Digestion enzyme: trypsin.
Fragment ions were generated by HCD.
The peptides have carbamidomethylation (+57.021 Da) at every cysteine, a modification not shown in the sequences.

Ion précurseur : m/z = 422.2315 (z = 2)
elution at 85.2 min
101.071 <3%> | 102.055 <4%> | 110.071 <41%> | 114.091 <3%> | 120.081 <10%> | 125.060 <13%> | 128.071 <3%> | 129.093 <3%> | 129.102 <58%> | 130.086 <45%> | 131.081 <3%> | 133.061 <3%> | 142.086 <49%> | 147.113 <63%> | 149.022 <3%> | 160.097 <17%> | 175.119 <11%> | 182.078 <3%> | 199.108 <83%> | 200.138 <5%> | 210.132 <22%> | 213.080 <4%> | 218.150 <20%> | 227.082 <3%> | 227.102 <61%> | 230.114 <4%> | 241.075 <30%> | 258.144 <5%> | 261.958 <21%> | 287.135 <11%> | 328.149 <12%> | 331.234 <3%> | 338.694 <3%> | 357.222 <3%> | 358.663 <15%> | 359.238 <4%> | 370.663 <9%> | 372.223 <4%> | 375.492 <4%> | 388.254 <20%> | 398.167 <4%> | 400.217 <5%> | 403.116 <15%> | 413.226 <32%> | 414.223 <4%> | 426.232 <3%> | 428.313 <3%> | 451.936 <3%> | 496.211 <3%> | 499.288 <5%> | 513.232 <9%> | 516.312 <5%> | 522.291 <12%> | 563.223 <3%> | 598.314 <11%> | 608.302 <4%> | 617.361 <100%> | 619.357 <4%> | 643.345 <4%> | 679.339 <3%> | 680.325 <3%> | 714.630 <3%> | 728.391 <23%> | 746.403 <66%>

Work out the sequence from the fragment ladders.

Precursor neutral mass is 842.448 Da (m/z 422.2315, charge state 2+).

y series, read from the C-terminus, starting from water plus a proton (19.018):
y1 147.113: +128.095 = K
y2 218.150: +71.037 = A
y3 331.234: +113.084 = L/I
y4 388.254: +57.020 = G
y5 516.312: +128.058 = Q
y6 617.361: +101.049 = T
y7 746.403: +129.042 = maybe E
Final y -> MH+: 97.05 = P

Series: b; read from: N-terminus; start: a proton (1.007):
b2 227.102: +226.095 = a gap that fits E + P (order open)
b3 328.149: +101.047 = T
b5 513.232: +185.083 = a gap that fits A + N, or G + Q (order open)
Mass difference, last b ion to MH+ minus H2O: 312.21 = maybe R + R

From these steps alone: P<129.042>TQGLAK. Leu and Ile weigh the same, so both are written L.

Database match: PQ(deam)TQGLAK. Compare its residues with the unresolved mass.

Q(deam) weighs 129.043, for the gap of 129.042.
Calculated mass 842.450 Da; observed 842.448 Da.

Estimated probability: 0.99
Interpreted peaks: imm(Q) at 101.071, y1-H2O at 129.102, y1-NH3 at 130.086, y1 at 147.113, a2 at 199.108, y2-H2O at 200.138, y2 at 218.150, b2 at 227.102, int. TQ at 230.114, int. TQG at 287.135, b3 at 328.149, y3 at 331.234, y4 at 388.254, int. TQGL at 400.217, p-H2O 2+ at 413.226, y5-NH3 at 499.288, b5 at 513.232, y5 at 516.312, b6-H2O at 608.302, y6 at 617.361, b7-H2O at 679.339, b7-NH3 at 680.325, y7-H2O at 728.391, y7 at 746.403